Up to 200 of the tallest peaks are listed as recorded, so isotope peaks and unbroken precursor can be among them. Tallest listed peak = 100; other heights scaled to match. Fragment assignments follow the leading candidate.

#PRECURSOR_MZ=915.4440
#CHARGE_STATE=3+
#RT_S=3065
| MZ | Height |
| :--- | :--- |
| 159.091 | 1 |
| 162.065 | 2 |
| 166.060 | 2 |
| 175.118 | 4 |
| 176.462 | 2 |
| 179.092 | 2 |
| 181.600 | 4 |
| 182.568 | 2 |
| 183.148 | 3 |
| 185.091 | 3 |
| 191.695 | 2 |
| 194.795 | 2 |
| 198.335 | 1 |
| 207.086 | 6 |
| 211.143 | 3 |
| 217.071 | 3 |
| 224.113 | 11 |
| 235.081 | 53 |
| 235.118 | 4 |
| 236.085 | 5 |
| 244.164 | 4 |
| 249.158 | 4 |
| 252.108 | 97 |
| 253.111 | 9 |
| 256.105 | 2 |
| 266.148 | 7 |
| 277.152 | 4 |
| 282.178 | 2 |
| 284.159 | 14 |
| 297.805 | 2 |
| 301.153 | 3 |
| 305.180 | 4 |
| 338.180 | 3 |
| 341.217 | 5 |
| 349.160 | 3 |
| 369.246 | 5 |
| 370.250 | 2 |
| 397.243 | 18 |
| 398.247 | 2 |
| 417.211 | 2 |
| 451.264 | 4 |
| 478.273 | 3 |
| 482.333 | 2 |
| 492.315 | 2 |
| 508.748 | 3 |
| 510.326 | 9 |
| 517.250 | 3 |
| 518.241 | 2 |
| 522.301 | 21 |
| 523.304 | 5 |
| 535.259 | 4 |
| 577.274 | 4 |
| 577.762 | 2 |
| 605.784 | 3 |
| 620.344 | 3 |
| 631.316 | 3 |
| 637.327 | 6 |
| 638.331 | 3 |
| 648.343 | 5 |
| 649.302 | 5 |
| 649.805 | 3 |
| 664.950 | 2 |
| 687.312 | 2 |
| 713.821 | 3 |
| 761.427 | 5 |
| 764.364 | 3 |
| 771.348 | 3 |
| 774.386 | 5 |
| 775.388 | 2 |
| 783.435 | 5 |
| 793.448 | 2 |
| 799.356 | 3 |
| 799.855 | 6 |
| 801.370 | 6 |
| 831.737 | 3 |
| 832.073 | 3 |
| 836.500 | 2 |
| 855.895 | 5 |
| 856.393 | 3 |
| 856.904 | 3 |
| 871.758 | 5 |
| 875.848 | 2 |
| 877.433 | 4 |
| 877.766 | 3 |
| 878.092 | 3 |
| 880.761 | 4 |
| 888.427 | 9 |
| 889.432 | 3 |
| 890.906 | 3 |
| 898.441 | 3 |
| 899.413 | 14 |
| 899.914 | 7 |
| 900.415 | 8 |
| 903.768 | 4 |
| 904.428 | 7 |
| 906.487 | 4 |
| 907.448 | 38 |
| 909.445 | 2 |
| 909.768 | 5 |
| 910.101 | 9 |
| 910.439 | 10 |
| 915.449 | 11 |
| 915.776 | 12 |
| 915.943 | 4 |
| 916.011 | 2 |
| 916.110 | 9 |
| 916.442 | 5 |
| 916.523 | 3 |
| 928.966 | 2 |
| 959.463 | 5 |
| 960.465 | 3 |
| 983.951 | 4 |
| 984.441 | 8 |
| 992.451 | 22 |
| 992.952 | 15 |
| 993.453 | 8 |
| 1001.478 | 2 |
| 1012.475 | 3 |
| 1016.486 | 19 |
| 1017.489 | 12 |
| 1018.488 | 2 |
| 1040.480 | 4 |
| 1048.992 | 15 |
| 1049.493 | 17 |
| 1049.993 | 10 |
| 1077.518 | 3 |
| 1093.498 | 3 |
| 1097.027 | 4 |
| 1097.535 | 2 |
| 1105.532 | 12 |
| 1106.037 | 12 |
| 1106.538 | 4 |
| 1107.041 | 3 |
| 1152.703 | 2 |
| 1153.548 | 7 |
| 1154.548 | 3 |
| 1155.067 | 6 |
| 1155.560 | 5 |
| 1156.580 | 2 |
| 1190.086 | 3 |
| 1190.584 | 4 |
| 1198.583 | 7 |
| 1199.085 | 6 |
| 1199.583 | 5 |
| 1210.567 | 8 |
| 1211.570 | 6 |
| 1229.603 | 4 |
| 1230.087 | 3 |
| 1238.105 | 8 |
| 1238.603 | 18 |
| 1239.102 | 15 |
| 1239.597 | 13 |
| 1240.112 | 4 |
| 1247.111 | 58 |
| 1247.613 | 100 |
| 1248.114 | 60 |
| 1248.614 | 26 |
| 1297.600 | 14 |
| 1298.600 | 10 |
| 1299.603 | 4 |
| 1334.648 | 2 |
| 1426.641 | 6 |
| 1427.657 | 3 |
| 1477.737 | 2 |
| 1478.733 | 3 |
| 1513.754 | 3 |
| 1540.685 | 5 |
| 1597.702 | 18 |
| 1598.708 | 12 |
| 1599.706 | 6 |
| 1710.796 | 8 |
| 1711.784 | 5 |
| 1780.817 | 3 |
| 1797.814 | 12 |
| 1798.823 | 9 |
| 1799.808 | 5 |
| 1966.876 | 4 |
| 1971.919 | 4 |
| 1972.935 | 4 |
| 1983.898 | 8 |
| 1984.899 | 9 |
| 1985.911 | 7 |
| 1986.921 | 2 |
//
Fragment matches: 175.118 [y1+ +R] | 338.180 [y2+ +Y] | 451.264 [y3+ +L] | 522.301 [y4+ +A] | 637.327 [y5+ +D] | 774.386 [y6+ +H] | 888.427 [y7+ +N] | 959.463 [y8+ +A] | 1016.486 [y9+ +G] | 508.748 [y9++] | 1153.548 [y10+ +H] | 577.274 [y10++] | 1210.567 [y11+ +G] | 605.784 [y11++] | 1297.600 [y12+ +S] | 649.302 [y12++] | 1426.641 [y13+ +E] | 713.821 [y13++] | 1540.685 [y14+ +N] | 1597.702 [y15+ +G] | 799.356 [y15++] | 1710.796 [y16+ +L] | 855.895 [y16++] | 1797.814 [y17+ +S] | 899.413 [y17++] | 1983.898 [y18+ +W] | 992.451 [y18++] | 1048.992 [y19++ +I] | 1105.532 [y20++ +I] | 1155.067 [y21++ +V] | 1198.583 [y22++ +S] | 1247.111 [y23++ +P] | 877.433 [y24+++ +H] | 252.108 [b2+ +NH] | 349.160 [b3+ +P] | 535.259 [b5+ +SV] | 648.343 [b6+ +I] | 761.427 [b7+ +I] | 890.906 [y17-NH3++] | 1966.876 [y18-NH3+] | 1040.480 [y19-NH3++] | 1097.027 [y20-NH3++] | 1238.105 [y23-H2O++] | 1238.603 [y23-NH3++] | 235.081 [b2-NH3+] | 517.250 [b5-H2O+] | 631.316 [b6-NH3+] | 224.113 [a2+] | 620.344 [a6+] | 909.445 [p-H2O+++] | 909.768 [p-NH3+++] | 915.449 [p+++] | 185.091 [internal PS] | 235.118 [internal HP] | 249.158 [internal LY-CO] | 266.148 [internal PSV-H2O] | 277.152 [internal LY] | 284.159 [internal PSV] | 397.243 [internal PSVI] | 510.326 [internal PSVII] | 159.091 [immonium W] | 236.085 [b2-NH3+ isotope] | 253.111 [b2+ isotope] | 398.247 [internal PSVI isotope] | 523.304 [y4+ isotope] | 638.331 [y5+ isotope] | 649.805 [y12++ isotope] | 775.388 [y6+ isotope] | 856.393 [y16++ isotope] | 877.766 [y24+++ isotope] | 878.092 [y24+++ 2nd isotope] | 889.432 [y7+ isotope] | 899.914 [y17++ isotope] | 900.415 [y17++ 2nd isotope] | 910.101 [p-NH3+++ isotope] | 910.439 [p-NH3+++ 2nd isotope] | 915.776 [p+++ isotope] | 916.110 [p+++ 2nd isotope] | 916.442 [p+++ 3rd isotope] | 960.465 [y8+ isotope] | 992.952 [y18++ isotope] | 993.453 [y18++ 2nd isotope] | 1017.489 [y9+ isotope] | 1018.488 [y9+ 2nd isotope] | 1049.493 [y19++ isotope] | 1049.993 [y19++ 2nd isotope] | 1097.535 [y20-NH3++ isotope] | 1106.037 [y20++ isotope] | 1106.538 [y20++ 2nd isotope] | 1107.041 [y20++ 3rd isotope] | 1154.548 [y10+ isotope] | 1155.560 [y21++ isotope] | 1199.085 [y22++ isotope] | 1199.583 [y22++ 2nd isotope] | 1211.570 [y11+ isotope] | 1239.102 [y23-NH3++ isotope] | 1239.597 [y23-NH3++ 2nd isotope] | 1247.613 [y23++ isotope] | 1248.114 [y23++ 2nd isotope] | 1248.614 [y23++ 3rd isotope] | 1298.600 [y12+ isotope] | 1299.603 [y12+ 2nd isotope] | 1598.708 [y15+ isotope] | 1599.706 [y15+ 2nd isotope] | 1711.784 [y16+ isotope] | 1798.823 [y17+ isotope] | 1984.899 [y18+ isotope] | 1985.911 [y18+ 2nd isotope] | 1986.921 [y18+ 3rd isotope]
Suggested sequence: NHPSVIIWSLGNESGHGANHDALYR, probability 0.99
Monoisotopic mass: 2743.3215 Da | Precursor mass error: -4.1 ppm | Protein: Beta-galactosidase (lacZ, P00722) | Protein's organism: Escherichia coli | Precursor neutral mass: 2743.310 Da | Order not shown by the fragments: none

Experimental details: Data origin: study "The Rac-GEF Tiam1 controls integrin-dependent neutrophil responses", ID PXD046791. Organism: Mus musculus. Digestion: trypsin. Note that the data were acquired on Orbitrap Fusion Lumos with HCD fragmentation.